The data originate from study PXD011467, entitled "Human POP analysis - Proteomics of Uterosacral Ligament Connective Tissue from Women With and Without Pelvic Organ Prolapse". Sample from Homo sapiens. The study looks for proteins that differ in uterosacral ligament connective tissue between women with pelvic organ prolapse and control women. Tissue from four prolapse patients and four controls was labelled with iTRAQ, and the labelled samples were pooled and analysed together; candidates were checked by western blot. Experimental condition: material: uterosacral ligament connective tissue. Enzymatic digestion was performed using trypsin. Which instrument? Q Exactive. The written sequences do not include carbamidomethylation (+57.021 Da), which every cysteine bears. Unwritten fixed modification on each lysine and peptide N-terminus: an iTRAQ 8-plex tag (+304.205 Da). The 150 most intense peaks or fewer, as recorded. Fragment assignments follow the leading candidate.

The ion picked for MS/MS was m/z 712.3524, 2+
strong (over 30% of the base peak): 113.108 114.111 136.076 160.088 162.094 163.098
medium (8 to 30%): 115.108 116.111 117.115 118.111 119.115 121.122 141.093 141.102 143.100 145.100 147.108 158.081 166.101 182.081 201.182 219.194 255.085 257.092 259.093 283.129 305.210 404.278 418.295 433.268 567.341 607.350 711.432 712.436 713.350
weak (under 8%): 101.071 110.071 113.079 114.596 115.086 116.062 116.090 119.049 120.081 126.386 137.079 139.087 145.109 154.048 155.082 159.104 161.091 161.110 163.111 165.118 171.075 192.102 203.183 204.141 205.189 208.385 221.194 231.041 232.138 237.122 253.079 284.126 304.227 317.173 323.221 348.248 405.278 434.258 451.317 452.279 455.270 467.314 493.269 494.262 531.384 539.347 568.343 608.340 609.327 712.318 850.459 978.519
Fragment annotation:
m/z 182.081: y1
m/z 283.129: y2
m/z 404.278: b1
m/z 567.341: b2
m/z 850.459: b5
m/z 978.519: b6
m/z 539.347: a2
m/z 284.126: internal PGE
m/z 101.071: imm. Q
m/z 136.076: imm. Y
m/z 305.210: intact tag
m/z 113.108: reporter ion
m/z 114.111: reporter ion
m/z 115.108: reporter ion
m/z 116.111: reporter ion
m/z 117.115: reporter ion
m/z 118.111: reporter ion
m/z 119.115: reporter ion
m/z 121.122: reporter ion
m/z 137.079: imm. Y iso1
m/z 405.278: b1 iso1
m/z 568.343: b2 iso1
Plausible peptides: {"VYPGEQYTY": "very high, 99%"}
Share of listed intensity explained: 43%
Cleavages seen: 6 of 8
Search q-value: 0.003
From protein: Ceruloplasmin (CP, P00450)
Species: Homo sapiens
Precursor neutral mass: 1422.690 Da
Residues whose order the peaks leave open: P3-E5